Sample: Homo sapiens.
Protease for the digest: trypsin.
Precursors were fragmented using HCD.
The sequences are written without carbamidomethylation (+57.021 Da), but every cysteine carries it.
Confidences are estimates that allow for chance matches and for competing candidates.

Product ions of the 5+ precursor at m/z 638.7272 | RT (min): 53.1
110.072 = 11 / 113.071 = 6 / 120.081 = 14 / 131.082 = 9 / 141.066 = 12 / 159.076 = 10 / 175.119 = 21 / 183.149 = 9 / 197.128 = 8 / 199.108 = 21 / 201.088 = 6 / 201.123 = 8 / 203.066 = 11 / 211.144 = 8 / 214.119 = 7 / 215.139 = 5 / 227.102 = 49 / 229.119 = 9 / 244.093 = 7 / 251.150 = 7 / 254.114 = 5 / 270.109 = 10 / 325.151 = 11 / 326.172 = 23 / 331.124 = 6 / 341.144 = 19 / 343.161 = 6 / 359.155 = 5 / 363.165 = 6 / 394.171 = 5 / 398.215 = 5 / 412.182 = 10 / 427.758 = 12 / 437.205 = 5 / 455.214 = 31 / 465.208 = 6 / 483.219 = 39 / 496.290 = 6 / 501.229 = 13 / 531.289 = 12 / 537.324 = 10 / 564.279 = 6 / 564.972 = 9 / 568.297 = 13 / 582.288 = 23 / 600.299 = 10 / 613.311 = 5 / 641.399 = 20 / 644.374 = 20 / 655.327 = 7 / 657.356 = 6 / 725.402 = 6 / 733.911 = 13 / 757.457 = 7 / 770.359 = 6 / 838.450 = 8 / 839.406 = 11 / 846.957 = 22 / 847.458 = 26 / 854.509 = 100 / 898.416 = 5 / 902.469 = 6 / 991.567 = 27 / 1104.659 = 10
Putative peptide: GTEAAAVPEVELSDQPENTFLHPIIQIDR
Reliability: probable
Modified residues: none; Elemental formula: C140H221N37O48; Calculated monoisotopic mass: 3188.5990 Da; Mass error: +0.2 ppm; Share of listed intensity explained: 86%; Organism: Homo sapiens; Measured neutral mass: 3188.600 Da; Residues the ladder does not order: G1-T2, E3-A4, P8-Q15, P16-E17, N18-F20, Q26-D28
Interpreted peaks: 175.119: y1, 531.289: y4, 644.374: y5, 757.457: y6, 854.509: y7, 427.758: y7^2, 991.567: y8, 496.290: y8^2, 1104.659: y9, 733.911: y12^2, 846.957: y14^2, 564.972: y14^3, 159.076: b2, 359.155: b4, 501.229: b6, 600.299: b7, 725.402: y12-NH3^2, 838.450: y14-NH3^2, 902.469: y15-NH3^2, 141.066: b2-H2O, 270.109: b3-H2O, 341.144: b4-H2O, 412.182: b5-H2O, 483.219: b6-H2O, 582.288: b7-H2O, 131.082: a2, 183.149: int. PI-CO, 197.128: int. VP, 199.108: int. PE-CO, 201.088: int. EA, 201.123: int. LS, 203.066: int. SD, 211.144: int. PI, 214.119: int. AAA, 227.102: int. PE, 229.119: int. EV, 244.093: int. DQ, 251.150: int. LH, 326.172: int. VPE, 331.124: int. SDQ, 343.161: int. EAAA, 363.165: int. NTF, 455.214: int. PEVE, 568.297: int. PEVEL, 655.327: int. PEVELS, 110.072: immonium H, 120.081: immonium F, 847.458: y14^2 iso1